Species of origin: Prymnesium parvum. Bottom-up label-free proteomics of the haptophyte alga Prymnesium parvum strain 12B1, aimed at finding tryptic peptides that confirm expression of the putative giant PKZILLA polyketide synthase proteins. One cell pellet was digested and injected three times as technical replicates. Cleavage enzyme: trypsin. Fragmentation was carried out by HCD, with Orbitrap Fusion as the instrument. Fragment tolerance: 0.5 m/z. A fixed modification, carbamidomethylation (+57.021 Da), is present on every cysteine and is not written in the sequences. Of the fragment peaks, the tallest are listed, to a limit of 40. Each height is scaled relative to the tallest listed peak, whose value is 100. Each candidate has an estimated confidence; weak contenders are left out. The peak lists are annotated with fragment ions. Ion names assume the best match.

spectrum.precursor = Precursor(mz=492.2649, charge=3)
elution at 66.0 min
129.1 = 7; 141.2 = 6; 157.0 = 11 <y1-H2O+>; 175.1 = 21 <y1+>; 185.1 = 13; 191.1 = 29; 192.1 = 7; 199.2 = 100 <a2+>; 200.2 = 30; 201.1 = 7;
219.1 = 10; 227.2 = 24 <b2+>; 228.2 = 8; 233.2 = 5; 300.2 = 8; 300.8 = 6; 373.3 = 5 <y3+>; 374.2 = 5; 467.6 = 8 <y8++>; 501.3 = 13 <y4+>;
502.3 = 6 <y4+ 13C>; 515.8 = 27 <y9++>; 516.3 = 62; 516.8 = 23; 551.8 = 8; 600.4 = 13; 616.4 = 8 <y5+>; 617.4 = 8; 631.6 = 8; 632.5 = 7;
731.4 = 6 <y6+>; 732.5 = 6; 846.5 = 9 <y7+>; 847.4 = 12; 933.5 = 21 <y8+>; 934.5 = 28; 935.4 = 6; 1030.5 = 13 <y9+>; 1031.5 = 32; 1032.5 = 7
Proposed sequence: LIFAPSDDDKVVR, probability 99%
Modifications: none; Mass error: -6.7 ppm; Explained intensity: 43%; From protein: CobW C-terminal domain-containing protein (AB1Y20_000960, A0AB34KC63); Residues the ladder does not order: F3-A4